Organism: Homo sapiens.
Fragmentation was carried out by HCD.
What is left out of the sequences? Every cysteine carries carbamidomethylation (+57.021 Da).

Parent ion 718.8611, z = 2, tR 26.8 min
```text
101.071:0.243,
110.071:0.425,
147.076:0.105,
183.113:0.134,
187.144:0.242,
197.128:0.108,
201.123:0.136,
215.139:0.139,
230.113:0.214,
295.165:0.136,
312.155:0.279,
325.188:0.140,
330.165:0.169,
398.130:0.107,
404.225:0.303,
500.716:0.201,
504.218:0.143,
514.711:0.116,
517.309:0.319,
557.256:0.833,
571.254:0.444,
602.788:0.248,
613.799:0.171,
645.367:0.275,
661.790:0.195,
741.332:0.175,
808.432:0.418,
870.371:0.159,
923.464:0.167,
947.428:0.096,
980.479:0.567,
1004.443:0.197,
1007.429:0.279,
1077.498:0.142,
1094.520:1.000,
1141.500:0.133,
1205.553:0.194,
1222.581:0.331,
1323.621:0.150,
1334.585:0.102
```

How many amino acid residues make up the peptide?
Its length is 12 residues.

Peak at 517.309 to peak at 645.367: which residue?
The residue matching the gap of 128.058 is glutamine (Q), residue mass 128.059.

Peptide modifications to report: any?
No, there is none to report.

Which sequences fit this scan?
ITQNGDYQLRTQ
Certainty: confident

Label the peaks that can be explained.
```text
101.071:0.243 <imm Q>,
110.071:0.425 <n/a>,
147.076:0.105 <y1>,
183.113:0.134 <n/a>,
187.144:0.242 <a2>,
197.128:0.108 <b2-H2O>,
201.123:0.136 <n/a>,
215.139:0.139 <b2>,
230.113:0.214 <y2-H2O>,
295.165:0.136 <n/a>,
312.155:0.279 <n/a>,
325.188:0.140 <b3-H2O>,
330.165:0.169 <n/a>,
398.130:0.107 <n/a>,
404.225:0.303 <y3>,
500.716:0.201 <n/a>,
504.218:0.143 <n/a>,
514.711:0.116 <n/a>,
517.309:0.319 <y4>,
557.256:0.833 <n/a>,
571.254:0.444 <n/a>,
602.788:0.248 <y10-H2O++>,
613.799:0.171 <n/a>,
645.367:0.275 <y5>,
661.790:0.195 <n/a>,
741.332:0.175 <n/a>,
808.432:0.418 <y6>,
870.371:0.159 <n/a>,
923.464:0.167 <y7>,
947.428:0.096 <n/a>,
980.479:0.567 <y8>,
1004.443:0.197 <n/a>,
1007.429:0.279 <n/a>,
1077.498:0.142 <y9-NH3>,
1094.520:1.000 <y9>,
1141.500:0.133 <n/a>,
1205.553:0.194 <y10-NH3>,
1222.581:0.331 <y10>,
1323.621:0.150 <y11>,
1334.585:0.102 <n/a>
```